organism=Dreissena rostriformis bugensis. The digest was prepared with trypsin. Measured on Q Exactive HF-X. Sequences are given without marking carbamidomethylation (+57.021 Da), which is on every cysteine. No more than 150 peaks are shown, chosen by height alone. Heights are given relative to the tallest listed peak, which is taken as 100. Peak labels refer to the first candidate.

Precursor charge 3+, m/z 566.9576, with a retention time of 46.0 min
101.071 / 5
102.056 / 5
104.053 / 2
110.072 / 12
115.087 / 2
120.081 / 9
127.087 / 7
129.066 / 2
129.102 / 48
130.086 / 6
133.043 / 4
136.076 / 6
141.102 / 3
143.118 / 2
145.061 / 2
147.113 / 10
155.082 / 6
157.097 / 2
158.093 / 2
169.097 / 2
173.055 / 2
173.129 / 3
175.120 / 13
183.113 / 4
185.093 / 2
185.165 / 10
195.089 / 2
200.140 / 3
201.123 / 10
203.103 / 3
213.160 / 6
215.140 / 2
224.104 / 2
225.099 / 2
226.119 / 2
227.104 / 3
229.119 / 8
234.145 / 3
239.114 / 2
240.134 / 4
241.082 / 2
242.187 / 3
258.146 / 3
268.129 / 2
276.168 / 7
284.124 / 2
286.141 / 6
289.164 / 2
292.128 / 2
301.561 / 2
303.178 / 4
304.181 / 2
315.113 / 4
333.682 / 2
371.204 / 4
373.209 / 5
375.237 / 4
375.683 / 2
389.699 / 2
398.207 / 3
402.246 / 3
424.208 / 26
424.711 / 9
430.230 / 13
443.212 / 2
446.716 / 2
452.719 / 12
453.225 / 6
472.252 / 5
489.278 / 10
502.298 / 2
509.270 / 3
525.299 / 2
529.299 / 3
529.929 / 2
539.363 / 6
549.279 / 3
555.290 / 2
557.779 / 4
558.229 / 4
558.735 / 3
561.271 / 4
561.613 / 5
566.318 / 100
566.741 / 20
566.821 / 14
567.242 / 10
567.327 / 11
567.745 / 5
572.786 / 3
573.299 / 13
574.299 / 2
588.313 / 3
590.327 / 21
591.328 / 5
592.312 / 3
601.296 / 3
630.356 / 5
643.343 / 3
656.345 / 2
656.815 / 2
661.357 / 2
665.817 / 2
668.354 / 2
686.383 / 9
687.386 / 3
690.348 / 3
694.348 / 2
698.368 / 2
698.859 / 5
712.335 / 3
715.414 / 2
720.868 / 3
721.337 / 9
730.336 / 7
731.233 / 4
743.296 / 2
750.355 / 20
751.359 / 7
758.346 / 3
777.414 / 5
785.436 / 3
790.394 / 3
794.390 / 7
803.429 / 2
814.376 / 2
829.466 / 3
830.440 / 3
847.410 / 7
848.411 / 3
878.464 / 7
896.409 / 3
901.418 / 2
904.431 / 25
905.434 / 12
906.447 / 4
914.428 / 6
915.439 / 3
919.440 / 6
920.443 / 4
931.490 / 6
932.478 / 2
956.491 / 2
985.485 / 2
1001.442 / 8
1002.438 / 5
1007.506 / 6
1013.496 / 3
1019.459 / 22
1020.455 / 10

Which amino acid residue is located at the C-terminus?
K (lysine).

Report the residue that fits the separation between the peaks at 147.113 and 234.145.
That is a gap of 87.032, so it matches serine (S) (residue mass 87.032).

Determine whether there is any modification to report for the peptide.
Negative.

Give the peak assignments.
y1 +K 147.113 | y2 +S 234.145 | y3 +H 371.204 | y4 +T 472.252 | y5 +T 573.299 | y6 +I 686.383 | y11^2 643.343 | b2 +DG 173.055 | b3 +L 286.141 | b8 914.428 | b9 +V 1013.496 | y1-H2O 129.102 | y1-NH3 130.086 | y5-H2O 555.290 | y12-H2O^2 698.368 | y12-NH3^2 698.859 | b3-H2O 268.129 | b8-H2O 896.409 | a2 145.061 | a3 258.146 | Imm-Q 101.071 | Imm-E 102.056 | Imm-H 110.072 | y5 iso1 574.299 | y6 iso1 687.386

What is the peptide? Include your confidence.
  DGLQNEKEVITTHSK	0.99
Probable co-eluting peptide: LKEEGHETFTVGPEK, charge 3, m/z 567.62; its peaks: b2 242.187 | y3 373.209 | y4 430.230 | y5 529.299 | b6 694.348 | y7 777.414 | y8 878.464 | y9 1007.506